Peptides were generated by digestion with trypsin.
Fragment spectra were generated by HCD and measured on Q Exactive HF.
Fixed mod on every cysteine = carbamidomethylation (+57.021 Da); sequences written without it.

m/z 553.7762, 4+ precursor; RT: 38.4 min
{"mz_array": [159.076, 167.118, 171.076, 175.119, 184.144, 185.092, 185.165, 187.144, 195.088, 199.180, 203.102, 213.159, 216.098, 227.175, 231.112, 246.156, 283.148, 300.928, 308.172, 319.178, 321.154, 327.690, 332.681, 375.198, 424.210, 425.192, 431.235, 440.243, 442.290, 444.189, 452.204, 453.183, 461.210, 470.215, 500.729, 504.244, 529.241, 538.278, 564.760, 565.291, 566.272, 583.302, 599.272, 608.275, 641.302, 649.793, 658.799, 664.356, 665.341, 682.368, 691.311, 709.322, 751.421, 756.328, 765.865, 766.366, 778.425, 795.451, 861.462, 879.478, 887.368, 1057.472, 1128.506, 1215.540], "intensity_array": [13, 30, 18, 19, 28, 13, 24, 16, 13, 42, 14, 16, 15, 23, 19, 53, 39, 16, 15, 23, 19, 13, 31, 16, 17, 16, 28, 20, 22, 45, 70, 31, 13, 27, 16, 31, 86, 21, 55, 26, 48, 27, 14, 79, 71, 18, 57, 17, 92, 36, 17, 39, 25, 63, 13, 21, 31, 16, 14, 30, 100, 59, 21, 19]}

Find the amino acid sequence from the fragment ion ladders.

From precursor m/z 553.7762 and charge 4+, the neutral mass comes to 2211.076 Da.

From a start of water plus a proton (19.018), the y ions read from the C-terminal end:
y1 175.119: +156.101 = R
y2 246.156: +71.037 = A
y3 375.198: +129.042 = E
y4 504.244: +129.046 = E
y5 641.302: +137.058 = H
y6 756.328: +115.026 = D
y7 887.368: +131.040 = M
y9 1057.472: +170.104 = a gap that fits A + V, or G + L/I (order open)
y10 1128.506: +71.034 = A
y11 1215.540: +87.034 = S
What is left from the last y ion to MH+: 996.54 = a gap (residues unknown)

The b ions, taken from the N-terminus, build up from a proton (1.007):
b ion 470.215: +469.208 = a gap (residues unknown)
b ion 583.302: +113.087 = L/I
b ion 682.368: +99.066 = V
b ion 795.451: +113.083 = L/I

b 795.451 plus y 1215.540 differs from the neutral mass plus two protons by 202.10 = maybe T + T

So far the sequence reads <gap 469.208>LVL<gap 202.10>SA<gap 170.104>MDHEEAR, with masses in place of the unread parts. L = Leu or Ile.

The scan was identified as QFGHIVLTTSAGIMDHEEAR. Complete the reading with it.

The gap of 469.208 is QFGH, calculated 469.207.
The gap of 202.10 is TT, calculated 202.095.
The gap of 170.104 is GI, calculated 170.106.
Calculated mass 2211.074 Da; observed 2211.076 Da.

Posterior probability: 99%
Fragment ions:
  159.076 internal SA
  175.119 y1+
  185.092 internal TT-H2O
  185.165 internal IV-CO
  195.088 internal GH
  203.102 internal TT
  213.159 internal IV
  216.098 internal SAG
  246.156 y2+
  283.148 b5-H2O++
  308.172 internal GHI
  321.154 y5++
  332.681 b6-H2O++
  375.198 y3+
  440.243 b8-NH3++
  444.189 y7++
  452.204 b4-H2O+
  470.215 b4+
  500.729 y8++
  504.244 y4+
  529.241 y9++
  564.760 y10++
  565.291 b5-H2O+
  566.272 b5-NH3+
  583.302 b5+
  599.272 y11-H2O++
  608.275 y11++
  641.302 y5+
  649.793 y12-H2O++
  658.799 y12++
  664.356 b6-H2O+
  665.341 b6-NH3+
  682.368 b6+
  709.322 y13++
  756.328 y6+
  765.865 y14++
  766.366 y14++ iso1
  778.425 b7-NH3+
  795.451 b7+
  879.478 b8-NH3+
  887.368 y7+
  1057.472 y9+
  1128.506 y10+
  1215.540 y11+